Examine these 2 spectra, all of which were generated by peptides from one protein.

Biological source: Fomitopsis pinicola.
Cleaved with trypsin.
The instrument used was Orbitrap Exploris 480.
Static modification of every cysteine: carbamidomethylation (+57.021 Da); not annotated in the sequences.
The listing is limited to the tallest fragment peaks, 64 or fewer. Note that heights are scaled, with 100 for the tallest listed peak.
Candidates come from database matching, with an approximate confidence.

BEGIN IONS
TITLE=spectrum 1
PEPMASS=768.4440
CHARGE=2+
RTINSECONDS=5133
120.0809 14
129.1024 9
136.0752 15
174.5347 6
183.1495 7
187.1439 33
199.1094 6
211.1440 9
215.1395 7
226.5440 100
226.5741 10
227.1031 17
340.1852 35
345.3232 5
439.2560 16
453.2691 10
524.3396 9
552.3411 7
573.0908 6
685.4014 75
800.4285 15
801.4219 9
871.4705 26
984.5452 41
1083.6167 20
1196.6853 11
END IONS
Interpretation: LPELVLADPSNLVR
Confidence in the match: 0.99
Also possible: nothing close
Interpreted peaks: 685.4014 = y6, 800.4285 = y7, 871.4705 = y8, 984.5452 = y9, 1083.6167 = y10, 1196.6853 = y11, 211.1440 = b2, 340.1852 = b3, 453.2691 = b4, 552.3411 = b5, 183.1495 = a2, 199.1094 = int. PE-28, 227.1031 = int. PE, 439.2560 = int. PELV

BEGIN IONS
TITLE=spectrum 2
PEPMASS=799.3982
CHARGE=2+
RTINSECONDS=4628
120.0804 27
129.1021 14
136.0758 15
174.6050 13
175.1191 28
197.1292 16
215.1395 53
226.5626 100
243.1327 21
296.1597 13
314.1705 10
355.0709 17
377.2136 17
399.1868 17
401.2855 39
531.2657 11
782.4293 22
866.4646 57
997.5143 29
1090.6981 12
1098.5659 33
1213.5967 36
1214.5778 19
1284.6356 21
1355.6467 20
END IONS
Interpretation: EIAADTMGTLFATTR
Confidence in the match: 0.99
Also possible: nothing close
Interpreted peaks: 175.1191 = y1, 377.2136 = y3, 866.4646 = y8, 997.5143 = y9, 1098.5659 = y10, 1213.5967 = y11, 1284.6356 = y12, 1355.6467 = y13, 243.1327 = b2, 314.1705 = b3, 296.1597 = b3-18, 215.1395 = a2, 120.0804 = immonium F

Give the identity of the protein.
Importin N-terminal domain-containing protein (FOMPIDRAFT_154393, S8FSV2, Fomitopsis schrenkii).

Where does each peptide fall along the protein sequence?
LPELVLADPSNLVR (92-105), EIAADTMGTLFATTR (672-686).

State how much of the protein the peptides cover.
The covered part amounts to 29 of 1083 residues (3%).